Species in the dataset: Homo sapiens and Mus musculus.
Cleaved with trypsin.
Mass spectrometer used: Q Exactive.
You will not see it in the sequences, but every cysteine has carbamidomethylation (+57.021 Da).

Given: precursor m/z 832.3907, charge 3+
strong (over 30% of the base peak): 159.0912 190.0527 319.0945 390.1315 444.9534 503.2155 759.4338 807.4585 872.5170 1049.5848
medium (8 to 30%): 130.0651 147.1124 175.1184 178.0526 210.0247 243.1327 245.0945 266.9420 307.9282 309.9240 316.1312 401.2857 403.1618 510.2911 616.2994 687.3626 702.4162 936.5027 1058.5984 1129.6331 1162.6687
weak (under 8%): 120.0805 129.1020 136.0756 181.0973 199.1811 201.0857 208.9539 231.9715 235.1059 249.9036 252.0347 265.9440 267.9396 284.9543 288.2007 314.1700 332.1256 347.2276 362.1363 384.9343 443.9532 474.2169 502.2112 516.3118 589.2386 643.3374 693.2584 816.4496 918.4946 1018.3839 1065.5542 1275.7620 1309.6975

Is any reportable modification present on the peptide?
Yes, list oxidation on M12.

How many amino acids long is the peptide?
Number of residues: 22.

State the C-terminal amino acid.
Residue: arginine (R).

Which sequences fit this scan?
WDNNYGDGISPM[+15.9949]AWIGSVDILR (99%)

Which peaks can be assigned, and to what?
759.4338 y7; 159.0912 immonium W; 872.5170 y8; 1058.5984 y9; 1129.6331 y10; 175.1184 y1; 316.1312 internal-PM[+15.9949]A; 401.2857 y3; 687.3626 y12 2+; 403.1618 internal-SPM[+15.9949]A; 702.4162 y6; 136.0756 immonium Y; 502.2112 internal-PM[+15.9949]AW; 332.1256 internal-SPM[+15.9949]; 516.3118 y4; 693.2584 b5; 1018.3839 b9-NH3; 288.2007 y2

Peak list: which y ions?
y1, y2, y3, y4, y6, y7, y8, y9, y10 and y12.

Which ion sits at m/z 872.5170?
m/z 872.5170 = y8; the last 8 residues (IGSVDILR), charge 1+.

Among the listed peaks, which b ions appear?
b5.